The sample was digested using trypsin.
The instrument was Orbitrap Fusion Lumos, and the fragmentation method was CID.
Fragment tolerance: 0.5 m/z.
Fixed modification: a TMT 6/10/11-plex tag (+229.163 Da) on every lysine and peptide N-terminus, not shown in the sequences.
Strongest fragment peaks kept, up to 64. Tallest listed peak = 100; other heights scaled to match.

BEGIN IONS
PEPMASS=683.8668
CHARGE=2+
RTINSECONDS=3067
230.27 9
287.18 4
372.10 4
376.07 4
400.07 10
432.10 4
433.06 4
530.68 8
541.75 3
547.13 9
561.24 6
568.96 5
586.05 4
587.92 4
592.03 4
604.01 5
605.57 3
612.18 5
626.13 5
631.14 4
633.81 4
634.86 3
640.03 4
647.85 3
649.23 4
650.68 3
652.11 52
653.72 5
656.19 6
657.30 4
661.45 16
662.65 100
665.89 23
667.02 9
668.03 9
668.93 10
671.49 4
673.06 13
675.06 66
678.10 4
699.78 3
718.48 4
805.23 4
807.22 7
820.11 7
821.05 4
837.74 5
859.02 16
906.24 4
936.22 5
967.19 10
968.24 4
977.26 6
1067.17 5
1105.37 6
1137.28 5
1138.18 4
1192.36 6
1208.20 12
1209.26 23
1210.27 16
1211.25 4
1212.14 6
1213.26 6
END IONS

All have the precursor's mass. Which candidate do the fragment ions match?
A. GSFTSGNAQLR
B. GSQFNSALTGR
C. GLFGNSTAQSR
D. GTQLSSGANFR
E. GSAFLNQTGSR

Which one? C, GLFGNSTAQSR. b and y ions matched: 2 for A, 6 for B, 13 for C, 2 for D and 5 for E.

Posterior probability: 0.99
Peak labels: 675.06 -> parent-18^2+, 967.19 -> y9, 400.07 -> b2, 547.13 -> b3, 820.11 -> y8, 1192.36 -> b10, 1105.37 -> b9, 977.26 -> b8, 604.01 -> b4, 906.24 -> b7, 821.05 -> y8 M+1, 649.23 -> y6, 805.23 -> b6, 968.24 -> y9 M+1, 372.10 -> a2, 586.05 -> b4-18, 631.14 -> y6-18